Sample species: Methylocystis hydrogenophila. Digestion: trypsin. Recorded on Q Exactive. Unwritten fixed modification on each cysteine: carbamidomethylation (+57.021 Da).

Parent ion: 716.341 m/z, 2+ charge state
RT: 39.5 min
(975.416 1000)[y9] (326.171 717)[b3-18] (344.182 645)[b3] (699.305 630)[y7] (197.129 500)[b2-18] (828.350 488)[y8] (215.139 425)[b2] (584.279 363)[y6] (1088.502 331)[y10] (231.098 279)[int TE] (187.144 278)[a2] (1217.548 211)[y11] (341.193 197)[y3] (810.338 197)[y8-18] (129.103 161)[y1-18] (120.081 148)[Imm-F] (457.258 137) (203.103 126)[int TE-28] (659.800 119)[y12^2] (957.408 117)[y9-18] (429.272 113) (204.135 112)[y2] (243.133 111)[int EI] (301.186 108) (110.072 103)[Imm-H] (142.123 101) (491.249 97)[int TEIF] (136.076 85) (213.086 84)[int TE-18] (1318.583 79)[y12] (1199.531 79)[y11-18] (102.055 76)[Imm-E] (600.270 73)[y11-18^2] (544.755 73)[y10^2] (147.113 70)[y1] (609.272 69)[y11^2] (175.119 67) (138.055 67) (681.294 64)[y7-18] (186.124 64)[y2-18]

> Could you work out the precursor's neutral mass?
Result 1430.667 Da; calc: (m/z − 1.00728) × 2.

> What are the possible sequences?
ITEIFEDGGEHGK (99%)

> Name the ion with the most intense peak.
The signal at m/z 975.416 corresponds to y9, namely the last 9 residues (FEDGGEHGK), charge 1+.

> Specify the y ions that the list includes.
y1, y2, y3, y6, y7, y8, y9, y10, y11 and y12.

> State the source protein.
3-hydroxydecanoyl-[acyl-carrier-protein] dehydratase (fabA, A0ABX6EIX5, Methylocystis rosea), residues 40 to 52.

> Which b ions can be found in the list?
b2 and b3.